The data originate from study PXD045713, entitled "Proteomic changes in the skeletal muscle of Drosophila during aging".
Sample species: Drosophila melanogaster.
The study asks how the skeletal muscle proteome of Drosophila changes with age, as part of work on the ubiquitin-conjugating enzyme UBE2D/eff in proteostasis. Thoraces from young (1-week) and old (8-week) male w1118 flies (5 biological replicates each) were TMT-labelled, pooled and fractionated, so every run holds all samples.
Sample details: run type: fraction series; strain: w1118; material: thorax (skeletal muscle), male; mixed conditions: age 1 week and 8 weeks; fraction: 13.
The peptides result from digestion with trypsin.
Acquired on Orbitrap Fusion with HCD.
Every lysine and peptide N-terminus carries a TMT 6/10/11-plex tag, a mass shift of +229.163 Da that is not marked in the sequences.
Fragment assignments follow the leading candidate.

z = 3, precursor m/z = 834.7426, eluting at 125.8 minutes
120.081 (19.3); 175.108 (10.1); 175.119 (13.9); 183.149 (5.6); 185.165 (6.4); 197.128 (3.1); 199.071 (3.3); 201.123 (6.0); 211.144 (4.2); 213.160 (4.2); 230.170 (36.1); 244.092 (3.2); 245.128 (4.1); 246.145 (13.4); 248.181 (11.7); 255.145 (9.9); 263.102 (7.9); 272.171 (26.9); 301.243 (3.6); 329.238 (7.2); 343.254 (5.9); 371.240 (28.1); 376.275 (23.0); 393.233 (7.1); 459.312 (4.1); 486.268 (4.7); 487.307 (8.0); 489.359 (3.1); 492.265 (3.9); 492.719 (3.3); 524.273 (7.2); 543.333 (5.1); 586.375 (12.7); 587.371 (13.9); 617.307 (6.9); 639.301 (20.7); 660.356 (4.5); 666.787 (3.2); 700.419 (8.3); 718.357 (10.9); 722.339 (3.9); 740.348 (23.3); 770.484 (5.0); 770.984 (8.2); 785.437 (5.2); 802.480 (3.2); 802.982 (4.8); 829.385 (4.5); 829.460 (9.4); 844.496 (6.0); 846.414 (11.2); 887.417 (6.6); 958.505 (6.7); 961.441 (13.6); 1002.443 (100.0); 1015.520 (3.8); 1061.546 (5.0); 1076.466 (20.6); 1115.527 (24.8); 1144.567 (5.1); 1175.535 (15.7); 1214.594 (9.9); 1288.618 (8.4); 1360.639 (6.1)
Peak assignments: 175.119 y1 | 272.171 y2 | 371.240 y3 | 486.268 y4 | 617.307 y5 | 718.357 y6 | 846.414 y7 | 961.441 y8 | 1076.466 y9 | 1175.535 y10 | 1288.618 y11 | 393.233 b1 | 524.273 b2 | 639.301 b3 | 740.348 b4 | 887.417 b5 | 1002.443 b6 | 1115.527 b7 | 1214.594 b8 | 255.145 y2-17 | 829.385 y7-17 | 722.339 b4-18 | 185.165 int. IV-28 | 197.128 int. VP | 213.160 int. IV | 244.092 int. DQ | 263.102 int. FD | 120.081 F immonium | 230.170 tag ion
Possible sequences:
* YMDTFDIVLVDDQTMDVPR (almost certain)
Calculated mass: 2501.2021 Da
Error: +1.5 ppm
Share of listed intensity explained: 66%
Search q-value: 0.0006
From protein: 7-methylguanosine phosphate-specific 5'-nucleotidase (cN-IIIB, Q9W197)
Neutral mass: 2501.206 Da